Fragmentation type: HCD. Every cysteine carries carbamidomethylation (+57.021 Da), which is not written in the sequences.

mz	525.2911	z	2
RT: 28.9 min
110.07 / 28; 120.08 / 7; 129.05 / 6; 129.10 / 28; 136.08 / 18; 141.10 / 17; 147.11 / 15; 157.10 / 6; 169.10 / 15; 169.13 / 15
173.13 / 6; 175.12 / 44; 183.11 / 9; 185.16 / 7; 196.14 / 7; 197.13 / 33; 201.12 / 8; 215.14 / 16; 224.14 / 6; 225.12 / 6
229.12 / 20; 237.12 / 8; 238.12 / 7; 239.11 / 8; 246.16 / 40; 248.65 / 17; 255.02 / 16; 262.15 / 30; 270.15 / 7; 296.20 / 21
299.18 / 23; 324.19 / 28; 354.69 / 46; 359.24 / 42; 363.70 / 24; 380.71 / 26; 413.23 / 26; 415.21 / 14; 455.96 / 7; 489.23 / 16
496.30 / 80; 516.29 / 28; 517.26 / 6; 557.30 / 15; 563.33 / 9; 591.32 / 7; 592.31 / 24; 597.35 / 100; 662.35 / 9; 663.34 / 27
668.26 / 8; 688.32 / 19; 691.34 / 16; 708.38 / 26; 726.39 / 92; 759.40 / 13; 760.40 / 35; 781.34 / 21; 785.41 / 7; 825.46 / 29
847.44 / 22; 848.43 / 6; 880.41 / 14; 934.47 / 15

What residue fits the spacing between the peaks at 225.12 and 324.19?
The separation is 99.07, consistent with valine (V) at residue mass 99.07.

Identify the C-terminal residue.
R = arginine.

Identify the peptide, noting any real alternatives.
1. [Gln->pyro-Glu]-QLVETHLAR, probability 99%

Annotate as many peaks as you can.
110.07 -> imm. H | 175.12 -> y1 | 197.13 -> a2 | 201.12 -> int(VE-CO) | 225.12 -> b2 | 229.12 -> int(VE) | 239.11 -> int(TH) | 246.16 -> y2 | 248.65 -> y4^2 | 296.20 -> a3 | 299.18 -> y5^2 | 324.19 -> b3 | 354.69 -> y6-H2O^2 | 359.24 -> y3 | 363.70 -> y6^2 | 413.23 -> y7^2 | 496.30 -> y4 | 516.29 -> parent-H2O^2 | 597.35 -> y5 | 663.34 -> a6 | 691.34 -> b6 | 708.38 -> y6-H2O | 726.39 -> y6 | 825.46 -> y7

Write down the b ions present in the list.
b2, b3 and b6.

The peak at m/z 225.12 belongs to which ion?
The ion at m/z 225.12 is b2, corresponding to the first 2 residues (QL), charge 1+.

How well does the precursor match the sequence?
The m/z calculates to 525.2905, so the error is +1.1 ppm.

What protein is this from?
Amyloid beta precursor like protein 2 (APLP2, Q06481), residues 451 to 459.